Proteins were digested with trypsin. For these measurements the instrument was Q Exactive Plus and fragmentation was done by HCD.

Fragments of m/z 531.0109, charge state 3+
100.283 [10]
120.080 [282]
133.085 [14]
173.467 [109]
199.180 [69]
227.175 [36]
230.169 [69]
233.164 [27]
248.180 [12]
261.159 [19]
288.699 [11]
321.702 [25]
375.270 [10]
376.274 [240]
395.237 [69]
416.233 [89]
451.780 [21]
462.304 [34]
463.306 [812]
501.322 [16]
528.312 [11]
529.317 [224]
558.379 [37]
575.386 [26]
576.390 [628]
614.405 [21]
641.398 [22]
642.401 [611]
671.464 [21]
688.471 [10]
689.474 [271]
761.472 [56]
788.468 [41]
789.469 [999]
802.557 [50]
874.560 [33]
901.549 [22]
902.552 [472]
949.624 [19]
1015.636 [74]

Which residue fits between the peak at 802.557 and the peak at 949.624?
The observed gap, 147.067, agrees with the residue mass of phenylalanine (F), 147.068.

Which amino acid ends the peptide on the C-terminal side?
That is lysine (K).

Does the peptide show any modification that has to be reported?
Yes. Modification list: a TMT 6/10/11-plex tag on the N-terminus and a TMT 6/10/11-plex tag on K10.

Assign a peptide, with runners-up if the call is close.
[TMT6plex]-ADIIFIILSK[TMT6plex]
Posterior probability: 99%

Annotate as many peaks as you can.
120.080 [immonium F]; 199.180 [internal II-CO]; 227.175 [internal II]; 230.169 [cleaved tag]; 233.164 [internal IF-CO]; 261.159 [internal IF]; 288.699 [y(3) 2+]; 376.274 [y(1)]; 416.233 [b(2)]; 463.306 [y(2)]; 501.322 [a(3)]; 529.317 [b(3)]; 558.379 [y(3)-H2O]; 576.390 [y(3)]; 614.405 [a(4)]; 642.401 [b(4)]; 671.464 [y(4)-H2O]; 689.474 [y(4)]; 761.472 [a(5)]; 789.469 [b(5)]; 802.557 [y(5)]; 874.560 [a(6)]; 902.552 [b(6)]; 949.624 [y(6)]; 1015.636 [b(7)]